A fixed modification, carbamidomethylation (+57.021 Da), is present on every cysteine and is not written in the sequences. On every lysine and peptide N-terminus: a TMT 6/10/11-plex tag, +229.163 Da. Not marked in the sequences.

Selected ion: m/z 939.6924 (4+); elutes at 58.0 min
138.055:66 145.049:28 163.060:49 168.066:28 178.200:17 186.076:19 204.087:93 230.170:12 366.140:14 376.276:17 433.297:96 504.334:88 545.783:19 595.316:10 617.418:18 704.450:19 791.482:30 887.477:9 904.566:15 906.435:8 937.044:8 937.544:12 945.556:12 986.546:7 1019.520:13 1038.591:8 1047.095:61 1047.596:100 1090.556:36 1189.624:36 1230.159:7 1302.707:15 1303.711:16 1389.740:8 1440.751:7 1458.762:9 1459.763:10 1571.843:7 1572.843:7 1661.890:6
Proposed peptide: QSN[+1864.6342]GSIAVISSLAGK picked at isotope +1 [high, 90%]
PTMs: an N-glycan of composition HexNAc2Hex9 on N3; Calculated monoisotopic mass: 3753.7329 Da; Share of listed intensity explained: 68%; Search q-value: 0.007; Protein: 11-beta-hydroxysteroid dehydrogenase 1 (Hsd11b1, P50172); Location: 160-174; Observed mass: 3754.740 Da (M+1 peak); Residues whose order the peaks leave open: Q1-A7
Peak identities: y1 +K (376.276) | y2 +G (433.297) | y3 +A (504.334) | y4 +L (617.418) | y5 +S (704.450) | y6 +S (791.482) | y7 +I (904.566) | b7 (887.477) | b8 +V (986.546) | HexNAc fragment oxonium (138.055) | HexNAc-2H2O oxonium (168.066) | HexNAc-H2O oxonium (186.076) | HexNAc oxonium (204.087) | HexHexNAc oxonium (366.140) | Y0++ (945.556) | Y1++ (1047.095) | cleaved tag (230.170) | Y1++ iso1 (1047.596)

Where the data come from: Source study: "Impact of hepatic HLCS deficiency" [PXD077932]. The biological material was derived from Mus musculus. Experimental condition: run type: fraction series; material: liver; genotype: Hlcs floxed; time: 24 h fasted; tmt mix: eGFP-injected control and iCre-injected Hlcs liver knockout; fraction: 8. Proteolysis was carried out with trypsin. Instrument = Orbitrap Fusion Lumos; fragmentation = HCD.